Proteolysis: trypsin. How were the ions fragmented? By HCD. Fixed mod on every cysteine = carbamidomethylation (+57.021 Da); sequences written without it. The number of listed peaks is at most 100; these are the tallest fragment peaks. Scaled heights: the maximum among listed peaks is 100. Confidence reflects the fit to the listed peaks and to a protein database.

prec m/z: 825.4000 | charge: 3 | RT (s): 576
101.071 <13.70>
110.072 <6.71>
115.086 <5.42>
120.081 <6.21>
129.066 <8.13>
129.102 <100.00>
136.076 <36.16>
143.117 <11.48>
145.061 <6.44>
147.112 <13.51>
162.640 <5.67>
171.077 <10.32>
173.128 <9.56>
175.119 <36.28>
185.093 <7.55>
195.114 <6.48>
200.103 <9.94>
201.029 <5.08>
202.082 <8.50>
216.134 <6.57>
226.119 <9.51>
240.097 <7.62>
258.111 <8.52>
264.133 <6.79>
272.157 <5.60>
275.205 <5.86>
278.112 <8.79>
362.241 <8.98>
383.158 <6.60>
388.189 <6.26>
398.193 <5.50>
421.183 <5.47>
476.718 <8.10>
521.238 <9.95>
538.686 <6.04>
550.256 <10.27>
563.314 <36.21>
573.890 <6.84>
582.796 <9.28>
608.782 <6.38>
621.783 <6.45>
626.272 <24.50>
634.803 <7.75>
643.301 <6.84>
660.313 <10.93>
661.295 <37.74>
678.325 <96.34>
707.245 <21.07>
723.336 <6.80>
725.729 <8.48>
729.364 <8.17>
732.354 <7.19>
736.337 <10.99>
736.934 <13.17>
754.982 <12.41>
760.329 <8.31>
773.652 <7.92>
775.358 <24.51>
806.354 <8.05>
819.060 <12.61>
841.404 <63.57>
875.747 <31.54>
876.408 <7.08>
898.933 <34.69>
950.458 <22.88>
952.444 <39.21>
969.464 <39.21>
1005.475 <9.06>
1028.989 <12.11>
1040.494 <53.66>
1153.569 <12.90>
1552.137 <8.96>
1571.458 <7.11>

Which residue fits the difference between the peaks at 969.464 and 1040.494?
The spacing of 71.030 matches alanine (A), whose residue mass is 71.037.

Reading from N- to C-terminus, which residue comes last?
Lysine, symbol K.

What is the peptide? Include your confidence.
{"KNYGSQPPSSSTSLAQYDSNSKK": "almost certain, 99%"}

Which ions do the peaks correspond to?
101.07: immonium Q | 129.10: y_1-H2O | 136.08: immonium Y | 145.06: int(GS) | 147.11: y_1 | 185.09: int(PS) | 195.11: int(PP) | 200.10: int(AQ) | 202.08: int(SN) | 216.13: int(SK) | 226.12: b_2-NH3 | 275.21: y_2 | 278.11: int(NY) | 362.24: y_3 | 388.19: b_7 2+ | 476.72: y_8-NH3 2+ | 550.26: b_5 | 563.31: y_5 | 608.78: b_12-H2O 2+ | 660.31: b_6-H2O | 661.30: b_13 2+ | 678.33: b_6 | 775.36: b_7 | 841.40: y_7 | 898.93: b_17 2+ | 952.44: y_8-NH3 | 969.46: y_8 | 1040.49: y_9 | 1153.57: y_10

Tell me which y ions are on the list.
y1, y2, y3, y5, y7, y8, y9 and y10.

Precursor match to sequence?
m/z (calc) = 825.3980; error = +2.4 ppm.

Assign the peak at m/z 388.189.
For m/z 388.189, the assignment is b_7 2+: the first 7 residues (KNYGSQP), charge 2+.